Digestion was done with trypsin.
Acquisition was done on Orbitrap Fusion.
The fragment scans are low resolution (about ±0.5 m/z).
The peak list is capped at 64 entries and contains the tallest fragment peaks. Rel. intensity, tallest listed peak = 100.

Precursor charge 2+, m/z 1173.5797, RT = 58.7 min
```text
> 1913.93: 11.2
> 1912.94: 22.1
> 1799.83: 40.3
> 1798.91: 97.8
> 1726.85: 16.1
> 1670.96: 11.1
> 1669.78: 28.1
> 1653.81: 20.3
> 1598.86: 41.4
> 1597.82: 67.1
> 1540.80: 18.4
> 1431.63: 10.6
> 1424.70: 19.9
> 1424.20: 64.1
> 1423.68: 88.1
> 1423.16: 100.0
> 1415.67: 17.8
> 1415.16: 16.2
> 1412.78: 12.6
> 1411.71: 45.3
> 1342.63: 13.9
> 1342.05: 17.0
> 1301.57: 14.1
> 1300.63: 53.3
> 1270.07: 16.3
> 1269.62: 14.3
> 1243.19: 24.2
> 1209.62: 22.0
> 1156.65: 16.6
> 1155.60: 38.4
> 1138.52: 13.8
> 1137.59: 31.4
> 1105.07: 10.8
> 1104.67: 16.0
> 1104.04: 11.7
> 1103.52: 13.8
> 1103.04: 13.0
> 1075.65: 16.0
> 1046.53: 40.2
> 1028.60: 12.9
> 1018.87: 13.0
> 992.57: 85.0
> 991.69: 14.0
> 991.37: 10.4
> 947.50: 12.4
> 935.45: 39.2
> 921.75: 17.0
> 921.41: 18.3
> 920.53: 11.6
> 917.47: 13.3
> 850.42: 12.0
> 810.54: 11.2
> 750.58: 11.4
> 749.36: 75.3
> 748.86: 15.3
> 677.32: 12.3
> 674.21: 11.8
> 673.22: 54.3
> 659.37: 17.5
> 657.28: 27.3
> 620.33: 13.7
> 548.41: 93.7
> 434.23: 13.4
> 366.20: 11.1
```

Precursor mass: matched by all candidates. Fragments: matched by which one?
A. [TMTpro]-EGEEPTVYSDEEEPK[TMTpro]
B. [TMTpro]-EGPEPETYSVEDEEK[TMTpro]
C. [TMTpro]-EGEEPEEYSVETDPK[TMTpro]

A ([TMTpro]-EGEEPTVYSDEEEPK[TMTpro]).

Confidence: firm
Labelled peaks:
y2: 548.41
y3: 677.32
y5: 935.45
y7: 1137.59
y8: 1300.63
y11: 1597.82
y12: 1726.85
y14: 1912.94
b1: 434.23
b3: 620.33
b4: 749.36
b6: 947.50
b7: 1046.53
b8: 1209.62
b10: 1411.71
b11: 1540.80
b12: 1669.78
b13: 1798.91
y3-H2O: 659.37
y5-H2O: 917.47
b7-H2O: 1028.60
y7 13C: 1138.52
y8 13C: 1301.57
b10 13C: 1412.78
y11 13C: 1598.86
b12 13C: 1670.96
b13 13C: 1799.83
y14 13C: 1913.93